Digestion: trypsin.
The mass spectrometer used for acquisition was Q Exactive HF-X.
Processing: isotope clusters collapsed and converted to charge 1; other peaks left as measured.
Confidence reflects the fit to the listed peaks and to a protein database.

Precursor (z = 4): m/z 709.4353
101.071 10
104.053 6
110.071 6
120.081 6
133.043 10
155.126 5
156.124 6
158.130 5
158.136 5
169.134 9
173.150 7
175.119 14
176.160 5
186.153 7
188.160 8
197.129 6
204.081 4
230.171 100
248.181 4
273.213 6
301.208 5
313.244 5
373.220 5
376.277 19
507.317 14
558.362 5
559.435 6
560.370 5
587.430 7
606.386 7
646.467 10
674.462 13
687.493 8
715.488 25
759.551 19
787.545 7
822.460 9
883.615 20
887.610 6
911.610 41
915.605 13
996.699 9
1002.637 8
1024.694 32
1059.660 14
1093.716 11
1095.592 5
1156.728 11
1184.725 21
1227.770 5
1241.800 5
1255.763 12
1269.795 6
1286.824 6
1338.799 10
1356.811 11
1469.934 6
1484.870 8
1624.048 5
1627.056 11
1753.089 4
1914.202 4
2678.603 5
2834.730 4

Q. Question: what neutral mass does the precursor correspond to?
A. 2833.712 Da; that is (m/z − 1.00728) times 4.

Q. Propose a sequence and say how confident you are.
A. [TMT6plex]-K[TMT6plex]SIQSGPLK[TMT6plex]ISSVSEVMK[TMT6plex]
Estimated confidence: high, 99%

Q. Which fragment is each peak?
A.
230.17: intact tag
759.55: a_3
376.28: y_1
1059.66: b_6
507.32: y_2
674.46: b_2
915.61: b_4
1627.06: b_9
101.07: Q immonium
646.47: a_2
822.46: y_5
1002.64: b_5
787.55: b_3
606.39: y_3
587.43: b_1
1269.80: b_8
104.05: M immonium
887.61: a_4
559.44: a_1
1241.80: a_8
1095.59: y_8
1914.20: b_12
2834.73: prec

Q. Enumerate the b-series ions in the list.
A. b1, b2, b3, b4, b5, b6, b8, b9 and b12.

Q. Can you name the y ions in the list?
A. y1, y2, y3, y5 and y8.

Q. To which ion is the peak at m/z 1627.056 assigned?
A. m/z 1627.056, ion b_9, the first 9 residues (KSIQSGPLK), charge 1+.

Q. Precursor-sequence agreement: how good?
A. Theoretical m/z 709.4353; mass error 0.0 ppm.